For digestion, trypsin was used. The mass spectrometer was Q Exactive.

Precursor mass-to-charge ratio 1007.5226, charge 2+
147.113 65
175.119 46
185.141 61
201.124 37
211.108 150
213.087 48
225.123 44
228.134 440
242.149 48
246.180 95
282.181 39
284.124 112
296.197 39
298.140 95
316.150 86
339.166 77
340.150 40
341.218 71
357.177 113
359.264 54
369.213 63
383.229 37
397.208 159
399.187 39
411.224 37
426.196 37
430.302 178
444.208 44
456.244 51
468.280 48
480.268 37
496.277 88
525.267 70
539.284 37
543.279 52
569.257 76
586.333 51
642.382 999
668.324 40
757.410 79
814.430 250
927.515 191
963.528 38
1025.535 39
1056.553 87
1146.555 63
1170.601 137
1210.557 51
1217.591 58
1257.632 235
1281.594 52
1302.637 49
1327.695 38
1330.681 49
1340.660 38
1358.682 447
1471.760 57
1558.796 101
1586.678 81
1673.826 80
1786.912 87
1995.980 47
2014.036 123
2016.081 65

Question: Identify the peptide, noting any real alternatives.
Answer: VQLDSITSNELGDPDALVK (99%)

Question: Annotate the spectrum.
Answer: 147.113 [y1]; 201.124 [internal-SI]; 211.108 [b2-NH3]; 213.087 [internal-DP]; 228.134 [b2]; 242.149 [internal-QL]; 246.180 [y2]; 284.124 [internal-PDA]; 298.140 [internal-LDS-H2O]; 316.150 [internal-LDS]; 341.218 [b3]; 357.177 [internal-QLD]; 359.264 [y3]; 397.208 [internal-PDAL]; 430.302 [y4]; 444.208 [internal-QLDS]; 456.244 [b4]; 496.277 [internal-PDALV]; 525.267 [b5-H2O]; 543.279 [b5]; 642.382 [y6]; 757.410 [b7]; 814.430 [y8]; 927.515 [y9]; 1056.553 [y10]; 1170.601 [y11]; 1257.632 [b12]; 1340.660 [y13-H2O]; 1358.682 [y13]; 1471.760 [y14]; 1558.796 [y15]; 1673.826 [y16]; 1786.912 [y17]; 2014.036 [prec]